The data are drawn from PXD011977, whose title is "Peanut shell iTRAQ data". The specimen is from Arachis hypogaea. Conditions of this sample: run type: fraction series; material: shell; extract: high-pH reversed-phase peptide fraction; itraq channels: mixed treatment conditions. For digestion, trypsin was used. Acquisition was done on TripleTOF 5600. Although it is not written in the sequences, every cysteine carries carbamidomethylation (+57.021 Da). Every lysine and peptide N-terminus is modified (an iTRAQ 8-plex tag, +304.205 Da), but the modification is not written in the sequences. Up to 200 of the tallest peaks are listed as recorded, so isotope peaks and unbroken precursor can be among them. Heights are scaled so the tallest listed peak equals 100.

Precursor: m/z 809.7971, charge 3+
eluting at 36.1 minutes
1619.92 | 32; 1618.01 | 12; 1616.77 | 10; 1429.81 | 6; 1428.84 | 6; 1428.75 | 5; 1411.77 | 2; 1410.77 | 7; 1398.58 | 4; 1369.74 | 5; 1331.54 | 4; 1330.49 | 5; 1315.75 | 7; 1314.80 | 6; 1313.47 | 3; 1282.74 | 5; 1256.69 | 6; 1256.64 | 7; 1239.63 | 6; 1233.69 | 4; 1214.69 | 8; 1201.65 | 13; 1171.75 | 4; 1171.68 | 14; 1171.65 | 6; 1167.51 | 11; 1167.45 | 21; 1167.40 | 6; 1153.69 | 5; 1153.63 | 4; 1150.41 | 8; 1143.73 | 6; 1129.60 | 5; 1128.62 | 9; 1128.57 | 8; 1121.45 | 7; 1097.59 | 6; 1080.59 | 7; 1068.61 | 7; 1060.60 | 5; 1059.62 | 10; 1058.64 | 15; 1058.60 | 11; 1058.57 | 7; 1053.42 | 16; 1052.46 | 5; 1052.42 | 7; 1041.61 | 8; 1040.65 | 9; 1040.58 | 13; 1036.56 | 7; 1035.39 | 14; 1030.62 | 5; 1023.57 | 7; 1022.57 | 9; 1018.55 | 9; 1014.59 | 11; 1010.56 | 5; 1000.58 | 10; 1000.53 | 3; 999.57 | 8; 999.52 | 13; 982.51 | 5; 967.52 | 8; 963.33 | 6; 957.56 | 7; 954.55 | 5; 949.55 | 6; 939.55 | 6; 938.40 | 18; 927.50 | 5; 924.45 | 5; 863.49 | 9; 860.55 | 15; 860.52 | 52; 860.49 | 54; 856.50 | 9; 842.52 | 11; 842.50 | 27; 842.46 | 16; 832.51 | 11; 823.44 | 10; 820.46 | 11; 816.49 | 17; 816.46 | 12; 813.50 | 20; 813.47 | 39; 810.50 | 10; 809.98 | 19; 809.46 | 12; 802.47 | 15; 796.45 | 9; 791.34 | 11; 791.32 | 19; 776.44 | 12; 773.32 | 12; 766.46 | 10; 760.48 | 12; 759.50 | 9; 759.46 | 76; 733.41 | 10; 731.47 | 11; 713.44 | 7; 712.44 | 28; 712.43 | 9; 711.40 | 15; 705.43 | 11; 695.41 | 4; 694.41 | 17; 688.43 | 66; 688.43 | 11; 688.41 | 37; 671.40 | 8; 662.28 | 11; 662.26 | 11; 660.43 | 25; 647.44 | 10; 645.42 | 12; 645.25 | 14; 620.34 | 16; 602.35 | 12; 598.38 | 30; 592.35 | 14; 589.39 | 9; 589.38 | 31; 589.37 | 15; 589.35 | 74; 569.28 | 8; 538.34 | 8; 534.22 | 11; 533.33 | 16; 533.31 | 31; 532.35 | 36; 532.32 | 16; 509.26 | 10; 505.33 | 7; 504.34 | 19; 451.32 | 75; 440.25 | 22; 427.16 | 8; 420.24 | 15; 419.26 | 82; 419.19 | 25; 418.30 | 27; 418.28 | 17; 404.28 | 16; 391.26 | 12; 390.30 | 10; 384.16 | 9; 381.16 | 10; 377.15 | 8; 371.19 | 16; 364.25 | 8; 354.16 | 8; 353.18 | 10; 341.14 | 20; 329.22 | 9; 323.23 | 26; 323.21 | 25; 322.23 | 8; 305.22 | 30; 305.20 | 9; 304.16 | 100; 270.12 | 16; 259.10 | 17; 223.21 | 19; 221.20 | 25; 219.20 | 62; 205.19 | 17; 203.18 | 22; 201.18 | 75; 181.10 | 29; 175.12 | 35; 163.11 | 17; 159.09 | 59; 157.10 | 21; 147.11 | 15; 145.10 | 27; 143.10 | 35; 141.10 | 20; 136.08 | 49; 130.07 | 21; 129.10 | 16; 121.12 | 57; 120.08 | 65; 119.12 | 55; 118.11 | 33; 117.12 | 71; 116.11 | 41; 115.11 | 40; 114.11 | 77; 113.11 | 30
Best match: NIGVATPTLQEWTNFK
Estimated probability: 99%
Molecular formula: C97[13C]14H175N27[15N]2O31 | Monoisotopic mass: 2426.3419 Da | Mass error: +11.3 ppm | Bond coverage: 14 of 15 | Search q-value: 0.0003 | Protein's organism: Arachis hypogaea
Interpreted peaks: 451.32 y1, 598.38 y2, 712.43 y3, 813.47 y4, 999.57 y5, 1256.64 y7, 1369.74 y8, 419.26 b1, 532.35 b2, 589.37 b3, 688.43 b4, 759.46 b5, 860.52 b6, 957.56 b7, 1058.60 b8, 1171.68 b9, 796.45 y4-NH3, 982.51 y5-NH3, 1239.63 y7-NH3, 671.40 b4-NH3, 842.50 b6-H2O, 939.55 b7-H2O, 1040.58 b8-H2O, 1153.69 b9-H2O, 1282.74 b10-NH3, 1410.77 b11-H2O, 391.26 a1, 504.34 a2, 660.43 a4, 731.47 a5, 1030.62 a8, 159.09 immonium W, 113.11 reporter, 114.11 reporter, 115.11 reporter, 116.11 reporter, 117.12 reporter, 118.11 reporter, 119.12 reporter, 121.12 reporter, 1411.77 b11-H2O 13C